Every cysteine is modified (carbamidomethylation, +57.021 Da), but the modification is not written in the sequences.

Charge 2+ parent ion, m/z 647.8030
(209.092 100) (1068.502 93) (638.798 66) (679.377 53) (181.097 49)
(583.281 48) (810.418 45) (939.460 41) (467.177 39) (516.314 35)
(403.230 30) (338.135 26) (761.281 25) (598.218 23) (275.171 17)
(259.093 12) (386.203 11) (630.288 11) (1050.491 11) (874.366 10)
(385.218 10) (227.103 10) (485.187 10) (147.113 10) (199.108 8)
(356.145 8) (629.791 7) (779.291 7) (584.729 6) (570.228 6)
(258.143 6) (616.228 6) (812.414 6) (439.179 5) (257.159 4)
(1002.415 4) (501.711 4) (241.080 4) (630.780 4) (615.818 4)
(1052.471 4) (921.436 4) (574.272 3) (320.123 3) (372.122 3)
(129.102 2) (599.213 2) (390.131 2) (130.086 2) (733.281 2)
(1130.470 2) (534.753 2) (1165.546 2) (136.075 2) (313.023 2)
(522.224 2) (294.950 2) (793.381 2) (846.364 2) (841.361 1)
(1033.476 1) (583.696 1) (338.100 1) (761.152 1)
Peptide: (ac)-SPEEMYIQQK, confident, 99%
Mods: acetylation on the N-terminus; Backbone bonds with an ion: 9 of 9; From protein: Beta-catenin-interacting protein 1 (CTNNBIP1, Q9NSA3); Residues: 10-19; Precursor neutral mass: 1293.591 Da
Assignments: 129.10 [y1-H2O], 130.09 [y1-NH3], 136.08 [Y immonium], 147.11 [y1], 199.11 [a2], 209.09 [b2-H2O], 227.10 [b2], 241.08 [internal-EE-H2O], 257.16 [y2-H2O], 258.14 [y2-NH3], 259.09 [internal-EE], 275.17 [y2], 338.14 [b3-H2O], 356.15 [b3], 372.12 [internal-EEM-H2O], 385.22 [y3-H2O], 386.20 [y3-NH3], 390.13 [internal-EEM], 403.23 [y3], 467.18 [b4-H2O], 485.19 [b4], 516.31 [y4], 534.75 [y8 2+], 574.27 [y9-H2O 2+], 583.28 [y9 2+], 598.22 [b5-H2O], 616.23 [b5], 638.80 [precursor-H2O 2+], 679.38 [y5], 761.28 [b6-H2O], 779.29 [b6], 810.42 [y6], 874.37 [b7-H2O], 939.46 [y7], 1002.42 [b8-H2O], 1050.49 [y8-H2O], 1068.50 [y8], 1165.55 [y9]

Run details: Taxon: Homo sapiens. Enzyme used for proteolysis: trypsin. The spectra were recorded with HCD fragmentation.